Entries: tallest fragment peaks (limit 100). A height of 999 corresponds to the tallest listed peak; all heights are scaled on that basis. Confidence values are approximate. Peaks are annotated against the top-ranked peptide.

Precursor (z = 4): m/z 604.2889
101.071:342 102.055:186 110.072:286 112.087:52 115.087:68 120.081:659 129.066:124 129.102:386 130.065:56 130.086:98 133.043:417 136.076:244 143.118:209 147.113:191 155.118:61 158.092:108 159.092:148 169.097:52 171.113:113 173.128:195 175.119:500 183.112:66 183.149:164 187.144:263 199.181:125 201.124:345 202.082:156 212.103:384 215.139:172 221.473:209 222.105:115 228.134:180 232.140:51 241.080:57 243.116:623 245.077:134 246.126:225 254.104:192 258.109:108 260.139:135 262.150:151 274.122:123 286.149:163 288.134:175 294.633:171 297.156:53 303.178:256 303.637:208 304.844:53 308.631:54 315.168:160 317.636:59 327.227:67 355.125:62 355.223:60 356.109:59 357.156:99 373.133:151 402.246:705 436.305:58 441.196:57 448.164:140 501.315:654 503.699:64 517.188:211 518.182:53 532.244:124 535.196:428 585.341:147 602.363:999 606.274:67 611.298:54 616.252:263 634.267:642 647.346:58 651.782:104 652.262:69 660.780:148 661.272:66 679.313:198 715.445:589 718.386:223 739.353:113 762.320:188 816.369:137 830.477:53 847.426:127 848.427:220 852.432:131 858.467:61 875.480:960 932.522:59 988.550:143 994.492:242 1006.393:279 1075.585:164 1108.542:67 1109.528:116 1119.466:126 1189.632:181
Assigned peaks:
mz,ion
101.071,immonium Q
102.055,immonium E
112.087,immonium R-17
120.081,immonium F
133.043,immonium C(cam)
158.092,y1-17
175.119,y1
286.149,y2-17
297.156,internal SVQ-18
303.178,y2
315.168,internal SVQ
355.125,internal QED-18
373.133,internal QED
402.246,y3
501.315,y4
585.341,y5-17
602.363,y5
715.445,y6
875.480,y7
988.550,y8
1075.585,y9
1189.632,y10
Best candidate: [Acetyl]-M[Oxidation]GFC[Carbamidomethyl]SVQEDINSLC[Carbamidomethyl]LTVVQR 90%
Modifications: acetylation on the N-terminus, oxidation on M1, carbamidomethylation on C4 and carbamidomethylation on C14 | Elemental formula: C100H164N28O35S3 | Theoretical neutral mass: 2413.1076 Da | Error: +7.8 ppm | Intensity explained: 39% | Backbone bonds with an ion: 10 of 19

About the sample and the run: Species: Homo sapiens. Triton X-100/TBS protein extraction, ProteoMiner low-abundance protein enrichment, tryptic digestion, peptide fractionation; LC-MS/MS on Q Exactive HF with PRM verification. Recorded for this sample: material: liver tissue; method: LC-MS/MS, Q Exactive HF. Digestion enzyme: trypsin. The fragments were produced by HCD.